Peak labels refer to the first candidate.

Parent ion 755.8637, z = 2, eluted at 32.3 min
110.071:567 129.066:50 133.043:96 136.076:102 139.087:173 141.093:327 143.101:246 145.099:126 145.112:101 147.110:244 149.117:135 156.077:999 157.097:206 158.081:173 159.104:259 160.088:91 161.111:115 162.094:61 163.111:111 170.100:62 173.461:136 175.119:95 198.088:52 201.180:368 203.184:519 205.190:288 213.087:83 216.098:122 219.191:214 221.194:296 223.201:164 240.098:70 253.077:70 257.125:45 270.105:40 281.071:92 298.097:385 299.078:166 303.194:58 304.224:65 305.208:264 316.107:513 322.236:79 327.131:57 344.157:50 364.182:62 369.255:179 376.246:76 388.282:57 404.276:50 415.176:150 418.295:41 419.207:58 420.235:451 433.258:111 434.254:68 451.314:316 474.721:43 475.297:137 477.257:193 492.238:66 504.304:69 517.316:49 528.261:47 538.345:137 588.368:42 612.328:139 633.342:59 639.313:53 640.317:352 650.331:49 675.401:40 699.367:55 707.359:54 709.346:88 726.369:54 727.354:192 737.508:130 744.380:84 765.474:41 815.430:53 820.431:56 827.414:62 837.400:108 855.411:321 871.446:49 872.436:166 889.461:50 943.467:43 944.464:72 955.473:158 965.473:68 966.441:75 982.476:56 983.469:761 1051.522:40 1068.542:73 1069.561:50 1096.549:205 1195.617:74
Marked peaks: 156.08 (y1), 316.11 (y2), 415.18 (y3), 528.26 (y4), 420.24 (b1), 477.26 (b2), 640.32 (b3), 727.35 (b4), 855.41 (b5), 983.47 (b6), 1096.55 (b7), 1195.62 (b8), 298.10 (y2-H2O), 709.35 (b4-H2O), 837.40 (b5-H2O), 965.47 (b6-H2O), 966.44 (b6-NH3), 612.33 (a3), 827.41 (a5), 955.47 (a6), 344.16 (int(SQQ)), 110.07 (imm. H), 133.04 (imm. C(cam)), 136.08 (imm. Y)
Best candidate: (+304.21)-DGYSQQIVC(+57.02)H (0.99)
Molecular formula: C57[13C]7H99N18[15N]O21S | Calculated mass: 1509.7189 Da | Mass error: -4.0 ppm | Intensity explained: 41% | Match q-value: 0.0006 | Measured neutral mass: 1509.713 Da | Termini: one end was not made by the enzyme | Order not shown by the fragments: none

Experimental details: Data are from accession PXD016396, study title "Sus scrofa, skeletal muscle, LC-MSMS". Species: Sus scrofa domesticus. Experimental condition: run type: fraction series; strain: Duroc x Landrace x Large White crossbred; material: longissimus dorsi skeletal muscle; multiplexed diets: control (1.31% lysine), lysine deficiency (0.83% lysine), lysine rescue, pooled reference; fraction: 8. Cleavage enzyme: trypsin. Instrument: Orbitrap Fusion; fragmentation: HCD.